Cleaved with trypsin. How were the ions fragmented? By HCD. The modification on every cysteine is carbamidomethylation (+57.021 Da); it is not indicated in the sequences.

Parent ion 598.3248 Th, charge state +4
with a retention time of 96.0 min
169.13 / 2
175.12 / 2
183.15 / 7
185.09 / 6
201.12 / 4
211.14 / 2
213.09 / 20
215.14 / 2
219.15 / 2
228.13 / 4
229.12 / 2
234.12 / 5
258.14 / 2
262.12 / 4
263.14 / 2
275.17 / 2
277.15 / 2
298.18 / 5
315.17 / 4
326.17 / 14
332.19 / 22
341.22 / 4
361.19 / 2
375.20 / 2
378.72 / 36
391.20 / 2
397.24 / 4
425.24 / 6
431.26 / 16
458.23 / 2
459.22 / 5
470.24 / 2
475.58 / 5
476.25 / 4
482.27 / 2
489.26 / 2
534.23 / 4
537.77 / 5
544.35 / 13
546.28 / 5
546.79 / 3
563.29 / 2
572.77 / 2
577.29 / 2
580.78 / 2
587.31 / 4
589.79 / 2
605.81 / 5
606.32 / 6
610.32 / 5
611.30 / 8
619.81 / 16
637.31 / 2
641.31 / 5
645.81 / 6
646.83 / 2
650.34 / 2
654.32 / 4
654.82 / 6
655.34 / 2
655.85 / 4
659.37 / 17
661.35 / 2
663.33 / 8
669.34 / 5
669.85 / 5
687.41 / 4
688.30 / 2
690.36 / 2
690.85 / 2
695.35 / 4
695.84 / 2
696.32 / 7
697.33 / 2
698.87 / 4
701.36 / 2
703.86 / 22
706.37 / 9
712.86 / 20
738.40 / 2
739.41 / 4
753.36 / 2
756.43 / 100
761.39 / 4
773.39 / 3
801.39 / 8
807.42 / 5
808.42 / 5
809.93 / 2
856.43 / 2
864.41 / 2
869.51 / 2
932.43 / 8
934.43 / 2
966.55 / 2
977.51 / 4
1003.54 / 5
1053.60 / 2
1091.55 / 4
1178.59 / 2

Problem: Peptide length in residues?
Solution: The peptide has 21 residues.

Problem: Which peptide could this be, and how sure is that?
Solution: KNTDKNYLNFVSPLPDIVGQK (near certain, 99%)

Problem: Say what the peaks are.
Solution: int(PL-CO) 183.15; int(SP) 185.09; int(DI-CO) 201.12; int(PL) 211.14; int(PD) 213.09; int(LN) 228.13; int(DI) 229.12; int(NF-CO) 234.12; y2-NH3 258.14; int(NF) 262.12; y2 275.17; int(YL) 277.15; int(SPL) 298.18; y3-NH3 315.17; int(LPD) 326.17; y3 332.19; int(NFV) 361.19; int(LNF) 375.20; y7^2+ 378.72; int(NYL) 391.20; int(VSPL) 397.24; int(PDIV) 425.24; y4 431.26; b4 459.22; b12^3+ 475.58; b8^2+ 489.26; b9-NH3^2+ 537.77; y5 544.35; b9^2+ 546.28; b5 587.31; int(PDIVGQ) 610.32; b10-NH3^2+ 611.30; b10^2+ 619.81; y6 659.37; b11^2+ 669.34; b11^2+ M+1 669.85; b6 701.36; b12-H2O^2+ 703.86; b12^2+ 712.86; y7-H2O 738.40; y7-NH3 739.41; y7 756.43; b13^2+ 761.39; b7 864.41; y8 869.51; y9 966.55; b8 977.51; y10 1053.60; b9 1091.55

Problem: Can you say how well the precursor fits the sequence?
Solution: Theory gives m/z 598.3233; the error is then +2.5 ppm.

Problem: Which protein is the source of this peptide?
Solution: Zinc finger protein 281 (ZNF281, Q9Y2X9), residues 473 to 493.